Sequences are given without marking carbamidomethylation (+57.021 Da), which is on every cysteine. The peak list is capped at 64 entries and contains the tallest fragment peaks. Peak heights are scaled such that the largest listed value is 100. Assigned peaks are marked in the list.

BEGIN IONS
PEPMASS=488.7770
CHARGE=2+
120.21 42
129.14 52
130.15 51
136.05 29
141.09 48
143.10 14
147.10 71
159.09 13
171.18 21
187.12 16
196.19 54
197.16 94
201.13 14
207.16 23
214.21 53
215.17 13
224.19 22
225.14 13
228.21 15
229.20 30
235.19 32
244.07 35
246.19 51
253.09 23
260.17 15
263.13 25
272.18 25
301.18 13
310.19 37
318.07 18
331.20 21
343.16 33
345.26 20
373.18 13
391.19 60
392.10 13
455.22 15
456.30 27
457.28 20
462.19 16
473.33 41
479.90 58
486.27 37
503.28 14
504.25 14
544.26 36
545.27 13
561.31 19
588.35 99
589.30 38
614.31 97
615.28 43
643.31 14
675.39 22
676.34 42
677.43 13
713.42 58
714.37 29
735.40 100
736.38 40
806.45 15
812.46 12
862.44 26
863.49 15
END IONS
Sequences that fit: no peptide assigned
Observed mass: 975.539 Da

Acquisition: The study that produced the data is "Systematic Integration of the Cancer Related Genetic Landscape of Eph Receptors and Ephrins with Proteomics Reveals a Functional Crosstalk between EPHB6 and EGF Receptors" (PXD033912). The sample was sourced from Homo sapiens. Sample details: strain: HEK293 Flp-In T-REx; material: cells; extract: streptavidin pulldown (BioID). The measurements were made on Orbitrap Fusion. Fragment m/z values are accurate only to about 0.5.